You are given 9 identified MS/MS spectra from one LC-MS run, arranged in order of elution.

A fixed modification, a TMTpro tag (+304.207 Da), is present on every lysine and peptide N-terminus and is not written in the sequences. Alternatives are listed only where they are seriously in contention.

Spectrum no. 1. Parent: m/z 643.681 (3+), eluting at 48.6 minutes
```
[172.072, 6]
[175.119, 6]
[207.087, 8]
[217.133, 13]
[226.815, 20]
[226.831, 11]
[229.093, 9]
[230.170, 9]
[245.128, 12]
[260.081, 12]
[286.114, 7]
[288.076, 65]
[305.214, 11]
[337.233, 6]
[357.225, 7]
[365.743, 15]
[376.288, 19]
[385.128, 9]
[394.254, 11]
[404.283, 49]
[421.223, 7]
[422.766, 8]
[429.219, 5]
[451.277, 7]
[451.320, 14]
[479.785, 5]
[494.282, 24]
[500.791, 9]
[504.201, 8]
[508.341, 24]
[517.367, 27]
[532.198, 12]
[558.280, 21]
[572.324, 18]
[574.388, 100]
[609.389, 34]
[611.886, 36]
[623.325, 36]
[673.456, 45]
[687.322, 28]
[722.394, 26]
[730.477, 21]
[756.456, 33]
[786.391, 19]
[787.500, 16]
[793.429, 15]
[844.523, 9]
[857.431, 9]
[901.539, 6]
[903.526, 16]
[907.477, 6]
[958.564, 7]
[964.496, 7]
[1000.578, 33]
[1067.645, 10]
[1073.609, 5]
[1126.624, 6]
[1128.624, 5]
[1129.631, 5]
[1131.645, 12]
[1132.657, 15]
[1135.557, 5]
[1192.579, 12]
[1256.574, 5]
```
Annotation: {"y1 +R": 175.119, "y3 +M(ox)V": 421.223, "y4 +H": 558.280, "y5 +E": 687.322, "y6 +V": 786.391, "y7 +A": 857.431, "y7++": 429.219, "y13": 1256.574, "b1 +V": 404.283, "b2 +I": 517.367, "b3 +G": 574.388, "b4 +V": 673.456, "b5 +G": 730.477, "b6 +G": 787.500, "b7 +G": 844.523, "b8 +G": 901.539, "b9 +G": 958.564, "y3-CH4SO": 357.225, "y4-CH4SO": 494.282, "y5-CH4SO": 623.325, "y6-CH4SO": 722.394, "y7-CH4SO": 793.429, "y8-CH4SO": 907.477, "y9-CH4SO": 964.496, "y12-CH4SO": 1135.557, "y13-CH4SO": 1192.579, "b11-NH3": 1126.624, "a1": 376.288, "internal-GGG": 172.072, "internal-GGN": 229.093, "internal-GGGN": 286.114, "tag ion": 305.214}
Likeliest peptide: VIGVGGGGGNAVEHM(ox)VR, probability 0.99
Modified residues: oxidation on M15
Molecular formula: C75[13C]7H138N24[15N]2O25S
Explained intensity: 54%

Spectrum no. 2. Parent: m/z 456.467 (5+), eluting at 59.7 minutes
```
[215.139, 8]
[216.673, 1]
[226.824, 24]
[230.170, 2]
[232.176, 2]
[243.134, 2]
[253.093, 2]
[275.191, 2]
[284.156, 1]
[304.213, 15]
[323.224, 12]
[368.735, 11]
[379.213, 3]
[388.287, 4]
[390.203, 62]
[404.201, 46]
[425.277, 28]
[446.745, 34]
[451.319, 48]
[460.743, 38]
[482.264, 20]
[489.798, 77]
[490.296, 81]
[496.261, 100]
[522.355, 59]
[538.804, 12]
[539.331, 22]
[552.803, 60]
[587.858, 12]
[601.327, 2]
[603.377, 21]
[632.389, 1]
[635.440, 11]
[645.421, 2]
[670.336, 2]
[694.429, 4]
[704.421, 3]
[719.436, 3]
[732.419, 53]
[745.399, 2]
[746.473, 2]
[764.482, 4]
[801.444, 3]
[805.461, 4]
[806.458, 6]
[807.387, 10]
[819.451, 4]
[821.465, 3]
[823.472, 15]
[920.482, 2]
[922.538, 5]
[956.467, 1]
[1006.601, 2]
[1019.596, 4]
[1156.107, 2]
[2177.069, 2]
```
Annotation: {"y2++ +KR": 304.213, "y3++ +E": 368.735, "y4++ +I": 425.277, "y5++ +E": 489.798, "y6++ +V": 539.331, "y7++ +P": 587.858, "b3 +YSD": 670.336, "b4 +H": 807.387, "b4++": 404.201, "b5 +I": 920.482, "b5++": 460.743, "b6++ +A": 496.261, "b7++ +L": 552.803, "b8++ +P": 601.327, "y3-NH3": 719.436, "internal-EI-CO": 215.139, "internal-EI": 243.134, "internal-DH": 253.093, "y5++ 13C": 490.296}
Likeliest peptide: YSDHIALPVEIEKR, probability 0.99
Modified residues: only the fixed ones
Molecular formula: C91[13C]14H170N22[15N]4O29
Explained intensity: 54%

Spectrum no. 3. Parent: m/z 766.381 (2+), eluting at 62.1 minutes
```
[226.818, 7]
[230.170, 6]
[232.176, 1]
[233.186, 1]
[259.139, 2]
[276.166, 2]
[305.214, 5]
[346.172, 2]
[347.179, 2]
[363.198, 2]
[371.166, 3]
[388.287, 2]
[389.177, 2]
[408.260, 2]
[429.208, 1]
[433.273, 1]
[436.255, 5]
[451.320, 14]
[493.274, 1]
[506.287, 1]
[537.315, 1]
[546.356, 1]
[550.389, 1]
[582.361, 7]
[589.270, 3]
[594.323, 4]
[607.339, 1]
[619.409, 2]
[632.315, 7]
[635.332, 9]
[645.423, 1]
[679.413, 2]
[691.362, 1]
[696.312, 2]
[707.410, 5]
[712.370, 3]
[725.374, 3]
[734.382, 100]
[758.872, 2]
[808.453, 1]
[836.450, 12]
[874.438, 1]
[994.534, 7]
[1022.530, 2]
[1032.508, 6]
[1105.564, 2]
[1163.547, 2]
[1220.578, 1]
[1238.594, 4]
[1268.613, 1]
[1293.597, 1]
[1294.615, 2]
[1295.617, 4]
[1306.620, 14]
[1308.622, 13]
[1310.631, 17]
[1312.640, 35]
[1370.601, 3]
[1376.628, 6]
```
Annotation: {"y2 +TR": 276.166, "y3 +S": 363.198, "y5 +WM(ox)": 696.312, "b1 +M": 436.255, "b2 +G": 493.274, "b3 +T": 594.323, "b4 +I": 707.410, "b5 +E": 836.450, "b6 +W": 1022.530, "y2-NH3": 259.139, "y3-NH3": 346.172, "y5-CH4SO": 632.315, "y7-CH4SO": 874.438, "y9-CH4SO": 1032.508, "b7-CH4SO": 1105.564, "b8-H2O": 1238.594, "a1": 408.260, "a4": 679.413, "a5": 808.453, "a6": 994.534, "parent-CH4SO++": 734.382, "tag ion": 305.214}
Likeliest peptide: MGTIEWM(ox)STR, probability 0.90
Modified residues: oxidation on M7
Molecular formula: C59[13C]7H107N15[15N]2O20S2
Explained intensity: 49%

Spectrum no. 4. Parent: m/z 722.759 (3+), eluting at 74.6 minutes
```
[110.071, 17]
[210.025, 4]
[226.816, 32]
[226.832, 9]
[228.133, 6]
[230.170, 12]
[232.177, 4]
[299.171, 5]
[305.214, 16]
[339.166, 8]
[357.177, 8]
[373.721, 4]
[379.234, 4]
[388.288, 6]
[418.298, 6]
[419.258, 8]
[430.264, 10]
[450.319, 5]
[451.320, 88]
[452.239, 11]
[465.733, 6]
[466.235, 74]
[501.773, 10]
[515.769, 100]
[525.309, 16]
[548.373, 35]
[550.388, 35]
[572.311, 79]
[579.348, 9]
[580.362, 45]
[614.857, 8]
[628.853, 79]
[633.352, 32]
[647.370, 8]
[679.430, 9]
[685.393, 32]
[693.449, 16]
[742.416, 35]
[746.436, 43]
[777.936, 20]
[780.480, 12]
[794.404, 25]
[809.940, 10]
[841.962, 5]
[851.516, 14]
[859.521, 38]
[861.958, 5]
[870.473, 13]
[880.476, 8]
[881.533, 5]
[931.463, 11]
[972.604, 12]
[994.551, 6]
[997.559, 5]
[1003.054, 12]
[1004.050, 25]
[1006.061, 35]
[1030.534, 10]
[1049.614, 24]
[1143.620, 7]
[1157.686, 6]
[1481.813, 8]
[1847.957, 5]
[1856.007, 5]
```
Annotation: {"y1 +K": 451.320, "y2 +V": 550.388, "y3 +E": 679.430, "y4 +T": 780.480, "y5 +T": 881.533, "b1 +N": 419.258, "b3 +VD": 633.352, "b4 +I": 746.436, "b5 +I": 859.521, "b6 +L": 972.604, "b8 +NA": 1157.686, "internal-LNA": 299.171, "tag ion": 305.214}
Likeliest peptide: NVDIILNAQTTEVK, probability 0.99
Modified residues: only the fixed ones
Molecular formula: C83[13C]14H166N20[15N]4O30
Explained intensity: 24%

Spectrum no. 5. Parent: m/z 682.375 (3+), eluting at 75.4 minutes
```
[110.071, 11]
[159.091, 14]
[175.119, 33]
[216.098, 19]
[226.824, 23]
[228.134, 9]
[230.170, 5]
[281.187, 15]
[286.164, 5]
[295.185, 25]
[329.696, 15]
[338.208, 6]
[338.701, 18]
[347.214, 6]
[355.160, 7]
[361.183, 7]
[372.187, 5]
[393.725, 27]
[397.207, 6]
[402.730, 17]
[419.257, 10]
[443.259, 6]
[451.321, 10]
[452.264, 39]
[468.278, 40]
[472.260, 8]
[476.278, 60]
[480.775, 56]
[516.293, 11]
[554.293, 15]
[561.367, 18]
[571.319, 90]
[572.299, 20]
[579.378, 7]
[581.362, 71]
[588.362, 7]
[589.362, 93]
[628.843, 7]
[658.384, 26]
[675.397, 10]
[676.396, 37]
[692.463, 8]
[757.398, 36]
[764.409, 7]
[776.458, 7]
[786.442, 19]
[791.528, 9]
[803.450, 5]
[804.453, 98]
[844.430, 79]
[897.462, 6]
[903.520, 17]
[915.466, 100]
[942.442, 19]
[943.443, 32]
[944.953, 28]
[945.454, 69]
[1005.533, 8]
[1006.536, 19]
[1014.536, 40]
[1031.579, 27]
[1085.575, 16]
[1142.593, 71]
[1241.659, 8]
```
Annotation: {"y1 +R": 175.119, "y3 +AD": 361.183, "y5 +PI": 571.319, "y5++": 286.164, "y6 +W": 757.398, "y7 +S": 844.430, "y8 +A": 915.466, "y9 +V": 1014.536, "y10 +A": 1085.575, "y11 +G": 1142.593, "y12 +V": 1241.659, "b1 +N": 419.257, "b2 +G": 476.278, "b3 +I": 589.362, "b4 +S": 676.396, "b5 +Q": 804.453, "b6 +V": 903.520, "b8 +GA": 1031.579, "y5-NH3": 554.293, "y8-H2O": 897.462, "b4-H2O": 658.384, "b5-H2O": 786.442, "a3": 561.367, "a5": 776.458, "internal-SQ": 216.098, "internal-QV": 228.134, "internal-SQVG": 372.187, "internal-PIAD": 397.207, "imm(W)": 159.091}
Likeliest peptide: NGISQVGAVASWPIADR, probability 0.99
Modified residues: only the fixed ones
Molecular formula: C84[13C]7H146N24[15N]2O27
Explained intensity: 59%
Further peaks fit a co-eluting peptide: STVDGLEHLVIQK (3+), giving y1 451.321, y2 579.378, y3 692.463, b5 764.409, y4 791.528, b7 1006.536

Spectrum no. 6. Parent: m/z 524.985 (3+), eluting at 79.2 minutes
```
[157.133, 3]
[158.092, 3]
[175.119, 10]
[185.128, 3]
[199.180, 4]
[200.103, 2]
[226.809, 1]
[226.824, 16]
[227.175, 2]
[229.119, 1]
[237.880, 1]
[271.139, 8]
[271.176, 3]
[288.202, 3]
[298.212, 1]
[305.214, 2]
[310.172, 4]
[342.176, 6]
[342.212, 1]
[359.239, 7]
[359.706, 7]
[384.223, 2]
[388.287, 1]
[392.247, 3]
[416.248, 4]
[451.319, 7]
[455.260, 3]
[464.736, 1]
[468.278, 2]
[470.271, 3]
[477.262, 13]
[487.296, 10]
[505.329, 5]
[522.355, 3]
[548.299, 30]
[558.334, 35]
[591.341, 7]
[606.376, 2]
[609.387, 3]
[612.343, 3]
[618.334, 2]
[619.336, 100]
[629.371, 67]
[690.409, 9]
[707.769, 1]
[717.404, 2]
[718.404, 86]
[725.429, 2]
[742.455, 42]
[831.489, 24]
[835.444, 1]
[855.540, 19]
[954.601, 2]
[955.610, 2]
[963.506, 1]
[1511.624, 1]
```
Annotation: {"y1 +R": 175.119, "y2 +I": 288.202, "y3 +A": 359.239, "y4 +Q": 487.296, "y5 +A": 558.334, "y6 +A": 629.371, "y7 +L": 742.455, "y8 +L": 855.540, "y9 +V": 954.601, "b2 +GD": 477.262, "b3 +A": 548.299, "b4 +A": 619.336, "b5 +V": 718.404, "b6 +L": 831.489, "y1-NH3": 158.092, "y2-NH3": 271.176, "y3-NH3": 342.212, "y4-NH3": 470.271, "y6-NH3": 612.343, "y7-NH3": 725.429, "a4": 591.341, "a5": 690.409, "internal-LA-CO": 157.133, "internal-LA": 185.128, "internal-LL-CO": 199.180, "internal-AQ": 200.103, "internal-LL": 227.175, "internal-AAQ": 271.139, "internal-LLA": 298.212, "internal-AAQA": 342.176, "internal-LAAQ": 384.223, "tag ion": 305.214}
Likeliest peptide: GDAAVLLAAQAIR, probability 0.99
Modified residues: only the fixed ones
Molecular formula: C63[13C]7H122N18[15N]2O20
Explained intensity: 87%
Further peaks fit a co-eluting peptide: SLTNDQIVEALSAK (4+), giving y1 451.319, b2 505.329, y2 522.355, b3 606.376, y3 609.387, b5 835.444, b6 963.506

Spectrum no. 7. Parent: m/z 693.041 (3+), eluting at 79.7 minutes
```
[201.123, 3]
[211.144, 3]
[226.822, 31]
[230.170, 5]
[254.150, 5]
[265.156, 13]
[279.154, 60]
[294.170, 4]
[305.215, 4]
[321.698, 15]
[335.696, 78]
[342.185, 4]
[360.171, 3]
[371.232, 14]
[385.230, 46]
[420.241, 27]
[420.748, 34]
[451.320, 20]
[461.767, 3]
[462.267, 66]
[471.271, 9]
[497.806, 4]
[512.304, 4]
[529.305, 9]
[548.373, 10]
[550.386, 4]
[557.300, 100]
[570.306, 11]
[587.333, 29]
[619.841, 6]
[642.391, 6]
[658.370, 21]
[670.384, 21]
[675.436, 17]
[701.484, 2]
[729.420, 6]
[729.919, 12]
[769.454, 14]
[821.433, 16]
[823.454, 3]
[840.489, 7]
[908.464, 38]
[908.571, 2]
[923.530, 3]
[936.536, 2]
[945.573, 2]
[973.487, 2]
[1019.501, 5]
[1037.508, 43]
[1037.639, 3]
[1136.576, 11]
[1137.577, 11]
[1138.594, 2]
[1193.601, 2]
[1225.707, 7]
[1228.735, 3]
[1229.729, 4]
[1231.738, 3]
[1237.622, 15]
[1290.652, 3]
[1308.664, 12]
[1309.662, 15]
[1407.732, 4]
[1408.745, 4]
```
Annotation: {"y5": 587.333, "y5++": 294.170, "y6 +A": 658.370, "y7 +Y": 821.433, "y8 +S": 908.464, "y9 +E": 1037.508, "y10 +V": 1136.576, "y11 +T": 1237.622, "y12 +A": 1308.664, "y13 +V": 1407.732, "b1 +D": 420.241, "b2 +H": 557.300, "b2++": 279.154, "b3 +L": 670.384, "b3++": 335.696, "b4 +V": 769.454, "b4++": 385.230, "b5 +A": 840.489, "b5++": 420.748, "b6++ +T": 471.271, "y3-NH3": 360.171, "y5-NH3": 570.306, "y9-H2O": 1019.501, "y12-H2O": 1290.652, "b6-H2O": 923.530, "b6-H2O++": 462.267, "b9-H2O++": 619.841, "a2": 529.305, "a3": 642.391, "internal-TV": 201.123, "internal-PL": 211.144, "internal-PLM": 342.185, "tag ion": 305.215, "y10 13C": 1137.577, "y12 13C": 1309.662, "y13 13C": 1408.745}
Likeliest peptide: DHLVATVESYAPLMAR, probability 0.99
Modified residues: only the fixed ones
Molecular formula: C86[13C]7H150N22[15N]2O27S
Explained intensity: 79%

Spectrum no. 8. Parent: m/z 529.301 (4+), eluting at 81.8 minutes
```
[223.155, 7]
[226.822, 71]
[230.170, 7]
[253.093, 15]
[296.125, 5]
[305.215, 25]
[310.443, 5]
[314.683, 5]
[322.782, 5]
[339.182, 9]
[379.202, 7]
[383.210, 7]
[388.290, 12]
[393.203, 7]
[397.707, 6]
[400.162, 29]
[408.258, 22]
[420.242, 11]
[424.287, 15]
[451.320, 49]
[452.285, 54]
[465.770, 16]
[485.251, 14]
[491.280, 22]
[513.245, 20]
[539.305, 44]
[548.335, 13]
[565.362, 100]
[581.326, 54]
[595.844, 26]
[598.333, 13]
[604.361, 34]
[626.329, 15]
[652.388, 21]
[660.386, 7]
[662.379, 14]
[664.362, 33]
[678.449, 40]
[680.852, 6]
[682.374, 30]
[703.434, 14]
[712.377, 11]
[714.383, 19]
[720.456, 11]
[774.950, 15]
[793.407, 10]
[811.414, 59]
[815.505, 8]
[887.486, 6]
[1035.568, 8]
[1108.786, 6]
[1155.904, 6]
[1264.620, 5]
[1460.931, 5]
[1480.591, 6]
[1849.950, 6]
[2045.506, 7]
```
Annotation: {"y1 +K": 451.320, "y2 +N": 565.362, "y3 +I": 678.449, "y4 +H": 815.505, "y4++": 408.258, "y5++ +D": 465.770, "y6++ +F": 539.305, "y7++ +I": 595.844, "y8++ +I": 652.388, "b1 +F": 452.285, "b2 +E": 581.326, "b3 +T": 682.374, "b4 +E": 811.414, "y2-NH3": 548.335, "b3-H2O": 664.362, "b4-H2O": 793.407, "a1": 424.287, "internal-DH": 253.093, "internal-FDH": 400.162, "internal-IFDH": 513.245, "tag ion": 305.215}
Likeliest peptide: FETEIIFDHINK, probability 0.99
Modified residues: only the fixed ones
Molecular formula: C86[13C]14H154N18[15N]4O27
Explained intensity: 62%

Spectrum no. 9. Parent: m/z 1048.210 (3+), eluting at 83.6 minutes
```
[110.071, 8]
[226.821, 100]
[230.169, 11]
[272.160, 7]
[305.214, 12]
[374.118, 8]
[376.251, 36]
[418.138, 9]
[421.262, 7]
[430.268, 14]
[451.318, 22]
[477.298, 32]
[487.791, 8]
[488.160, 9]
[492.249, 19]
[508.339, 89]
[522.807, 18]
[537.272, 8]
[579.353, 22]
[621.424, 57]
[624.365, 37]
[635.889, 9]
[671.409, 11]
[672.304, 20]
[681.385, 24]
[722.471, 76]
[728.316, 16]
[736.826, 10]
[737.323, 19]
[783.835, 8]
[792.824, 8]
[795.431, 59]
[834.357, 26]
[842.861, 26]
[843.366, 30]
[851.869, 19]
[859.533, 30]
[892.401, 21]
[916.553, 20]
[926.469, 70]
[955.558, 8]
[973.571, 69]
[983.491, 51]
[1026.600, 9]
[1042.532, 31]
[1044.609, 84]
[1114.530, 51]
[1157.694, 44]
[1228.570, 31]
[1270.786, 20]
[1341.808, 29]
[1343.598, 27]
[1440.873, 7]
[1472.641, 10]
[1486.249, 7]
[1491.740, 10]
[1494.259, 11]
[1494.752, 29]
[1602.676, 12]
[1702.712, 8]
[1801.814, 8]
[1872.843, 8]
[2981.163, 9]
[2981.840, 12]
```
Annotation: {"y1 +K": 451.318, "y2 +G": 508.339, "y3 +L": 621.424, "y4 +T": 722.471, "y5 +H": 859.533, "y5++": 430.268, "y6 +G": 916.553, "y7 +G": 973.571, "y8 +A": 1044.609, "y8++": 522.807, "y9 +I": 1157.694, "y9++": 579.353, "y10 +L": 1270.786, "y10++": 635.889, "y11 +A": 1341.808, "y11++": 671.409, "y12 +V": 1440.873, "b1 +A": 376.251, "b2 +T": 477.298, "b3 +F": 624.365, "b4 +G": 681.385, "b5 +N": 795.431, "b6 +M": 926.469, "b7 +G": 983.491, "b8 +M": 1114.530, "b9 +N": 1228.570, "b10 +D": 1343.598, "b11 +E": 1472.641, "b14 +ETV": 1801.814, "b15 +A": 1872.843, "y5-H2O++": 421.262, "y7-H2O": 955.558, "y8-H2O": 1026.600, "parent-NH3+++": 1042.532, "internal-TVA": 272.160, "internal-DEE": 374.118, "internal-GMND": 418.138, "internal-NDEE": 488.160, "imm(H)": 110.071, "tag ion": 305.214}
Likeliest peptide: ATFGNMGMNDEETVALIAGGHTLGK, probability 0.99
Modified residues: only the fixed ones
Molecular formula: C123[13C]14H222N32[15N]4O43S2
Explained intensity: 72%

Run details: The peptides come from proteins digested with trypsin. Data were collected on Orbitrap Fusion Lumos.